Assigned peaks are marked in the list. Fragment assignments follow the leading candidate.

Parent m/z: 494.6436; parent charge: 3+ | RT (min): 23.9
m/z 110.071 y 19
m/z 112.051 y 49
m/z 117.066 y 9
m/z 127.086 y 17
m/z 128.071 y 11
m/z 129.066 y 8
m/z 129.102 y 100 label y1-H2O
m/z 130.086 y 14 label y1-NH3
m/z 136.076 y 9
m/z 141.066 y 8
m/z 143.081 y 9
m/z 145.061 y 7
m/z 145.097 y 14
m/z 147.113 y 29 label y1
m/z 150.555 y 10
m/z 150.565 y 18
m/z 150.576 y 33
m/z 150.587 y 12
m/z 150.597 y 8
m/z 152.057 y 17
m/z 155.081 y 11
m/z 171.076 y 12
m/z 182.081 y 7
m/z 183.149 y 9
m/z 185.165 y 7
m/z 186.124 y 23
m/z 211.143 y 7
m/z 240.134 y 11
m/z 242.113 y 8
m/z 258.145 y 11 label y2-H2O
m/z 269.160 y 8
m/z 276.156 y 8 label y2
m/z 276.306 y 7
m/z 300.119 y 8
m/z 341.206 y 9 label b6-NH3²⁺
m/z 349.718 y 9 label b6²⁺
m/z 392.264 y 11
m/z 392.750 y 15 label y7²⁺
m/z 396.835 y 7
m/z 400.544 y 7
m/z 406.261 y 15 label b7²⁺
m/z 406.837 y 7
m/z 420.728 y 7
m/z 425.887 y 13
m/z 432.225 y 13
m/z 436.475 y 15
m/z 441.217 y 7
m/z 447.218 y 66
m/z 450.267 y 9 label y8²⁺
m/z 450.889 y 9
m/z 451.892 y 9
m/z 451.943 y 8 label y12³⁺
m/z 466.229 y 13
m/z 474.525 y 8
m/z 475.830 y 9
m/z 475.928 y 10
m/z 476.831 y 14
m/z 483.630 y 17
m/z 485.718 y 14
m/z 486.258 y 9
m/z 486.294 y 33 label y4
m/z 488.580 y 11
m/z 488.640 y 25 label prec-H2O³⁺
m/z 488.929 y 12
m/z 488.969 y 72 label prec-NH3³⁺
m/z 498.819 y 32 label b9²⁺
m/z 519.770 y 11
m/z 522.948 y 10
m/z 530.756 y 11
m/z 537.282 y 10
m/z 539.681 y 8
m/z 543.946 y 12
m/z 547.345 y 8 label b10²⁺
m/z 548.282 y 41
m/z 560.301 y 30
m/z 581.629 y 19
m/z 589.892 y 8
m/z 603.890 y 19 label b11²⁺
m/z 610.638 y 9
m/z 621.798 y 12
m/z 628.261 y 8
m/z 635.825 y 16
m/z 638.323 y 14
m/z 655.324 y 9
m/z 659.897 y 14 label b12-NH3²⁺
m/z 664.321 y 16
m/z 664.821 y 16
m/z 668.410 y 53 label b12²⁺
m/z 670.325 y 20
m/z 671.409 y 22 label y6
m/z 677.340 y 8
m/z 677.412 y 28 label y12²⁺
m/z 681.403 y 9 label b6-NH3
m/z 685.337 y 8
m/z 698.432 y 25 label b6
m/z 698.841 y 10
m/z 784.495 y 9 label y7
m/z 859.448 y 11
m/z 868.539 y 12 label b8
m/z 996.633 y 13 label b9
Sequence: KLRGKDIGKPIEK - confident
Modifications: none | Calculated mass: 1480.9089 Da | Mass error: +0.0 ppm | Explained intensity: 38% | Protein match: Endothelial differentiation-related factor 1 (EDF1, O60869) | Protein's organism: Homo sapiens | Neutral mass: 1480.909 Da | Order not fixed by the main ion series: L2-K5

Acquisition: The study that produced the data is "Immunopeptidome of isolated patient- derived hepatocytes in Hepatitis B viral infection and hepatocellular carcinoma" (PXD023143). organism=Homo sapiens. Conditions of this sample: extract: HLA-I bound peptides (immunoprecipitation). The peptides were not produced by a protease digestion step. Mass spectrometer: Orbitrap Fusion Lumos. Fragmentation method: HCD.